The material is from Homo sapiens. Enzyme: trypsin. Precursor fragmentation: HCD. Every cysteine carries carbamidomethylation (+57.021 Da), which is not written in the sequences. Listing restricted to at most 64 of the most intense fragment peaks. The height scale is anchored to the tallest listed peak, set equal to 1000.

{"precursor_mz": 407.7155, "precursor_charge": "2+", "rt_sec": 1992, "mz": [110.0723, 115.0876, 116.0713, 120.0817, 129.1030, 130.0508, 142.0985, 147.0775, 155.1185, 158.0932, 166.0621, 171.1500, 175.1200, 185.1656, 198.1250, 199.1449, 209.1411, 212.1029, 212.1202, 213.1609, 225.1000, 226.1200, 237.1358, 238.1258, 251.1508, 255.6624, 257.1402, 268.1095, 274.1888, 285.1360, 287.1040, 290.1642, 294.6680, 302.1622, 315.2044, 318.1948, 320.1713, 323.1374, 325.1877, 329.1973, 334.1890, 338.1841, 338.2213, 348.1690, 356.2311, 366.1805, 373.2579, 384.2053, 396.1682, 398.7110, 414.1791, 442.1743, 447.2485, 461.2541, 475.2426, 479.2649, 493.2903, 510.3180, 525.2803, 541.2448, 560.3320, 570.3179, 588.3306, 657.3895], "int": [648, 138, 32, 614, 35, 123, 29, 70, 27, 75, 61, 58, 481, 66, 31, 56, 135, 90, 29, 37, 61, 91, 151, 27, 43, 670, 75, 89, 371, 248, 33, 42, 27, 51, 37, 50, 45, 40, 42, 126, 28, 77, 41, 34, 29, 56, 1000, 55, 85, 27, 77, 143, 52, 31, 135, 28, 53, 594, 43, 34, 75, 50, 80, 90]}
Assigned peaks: y1 175.1200 | y2 274.1888 | y3 373.2579 | y4 510.3180 | y4(2+) 255.6624 | y5 657.3895 | y5(2+) 329.1973 | b3 442.1743 | b4 541.2448 | y1-17 158.0932 | y3-17 356.2311 | y4-17 493.2903 | b2-18 287.1040 | a1 130.0508 | a3 414.1791 | prec-18(2+) 398.7110 | internal VV-28 171.1500 | internal VV 199.1449 | internal HV-28 209.1411 | internal HV 237.1358 | internal FH-28 257.1402 | internal FH 285.1360 | internal FHV 384.2053 | immonium H 110.0723 | immonium F 120.0817
Top candidate: [Acetyl]-DFHVVR
Estimated confidence: confident, 99%
Mods: acetylation on the N-terminus | Elemental formula: C37H55N11O10 | Monoisotopic mass: 813.4133 Da | Error: +3.8 ppm | Share of listed intensity explained: 74% | Backbone bonds with an ion: 5 of 5 | Protein: Zinc finger and BTB domain-containing protein 39 (ZBTB39, O15060) | Residues: 463-468 | Taxon: Homo sapiens | Residues whose order the peaks leave open: none